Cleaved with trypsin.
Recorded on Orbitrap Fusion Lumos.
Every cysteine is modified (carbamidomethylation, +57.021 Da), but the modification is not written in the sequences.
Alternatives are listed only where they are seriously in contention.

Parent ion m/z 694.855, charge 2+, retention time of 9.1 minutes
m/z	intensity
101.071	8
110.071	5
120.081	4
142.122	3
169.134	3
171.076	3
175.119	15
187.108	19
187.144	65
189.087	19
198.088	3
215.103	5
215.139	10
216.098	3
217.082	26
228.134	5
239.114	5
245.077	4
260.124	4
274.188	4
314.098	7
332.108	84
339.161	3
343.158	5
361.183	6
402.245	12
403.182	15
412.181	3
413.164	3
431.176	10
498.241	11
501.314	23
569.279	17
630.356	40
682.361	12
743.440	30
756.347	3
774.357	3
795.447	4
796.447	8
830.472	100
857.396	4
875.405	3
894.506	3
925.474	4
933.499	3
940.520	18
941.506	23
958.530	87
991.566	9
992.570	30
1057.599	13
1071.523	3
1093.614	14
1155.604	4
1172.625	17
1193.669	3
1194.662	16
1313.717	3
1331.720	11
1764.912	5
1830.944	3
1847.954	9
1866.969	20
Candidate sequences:
1. SEDVQSIEVQVR [firm]
Modifications: none
Elemental formula: C57H97N17O23
Calculated mass: 1387.6943 Da
Matched intensity: 65%
Precursor neutral mass: 1387.695 Da
Residues the ladder does not order: S1-E2
Ion assignments: 830.472 = y7, 958.530 = y8, 332.108 = b3, 630.356 = y5, 743.440 = y6, 217.082 = b2, 941.506 = y8-NH3, 501.314 = y4, 189.087 = a2, 187.108 = internal DV-CO, 940.520 = y8-H2O, 1172.625 = y10, 403.182 = a4, 175.119 = y1, 1057.599 = y9, 402.245 = y3, 431.176 = b4, 101.071 = imm Q, 314.098 = b3-H2O, 215.103 = internal DV, 228.134 = internal VQ, 245.077 = internal ED, 274.188 = y2, 1155.604 = y10-NH3, 198.088 = internal QS-H2O, 413.164 = b4-H2O, 216.098 = internal QS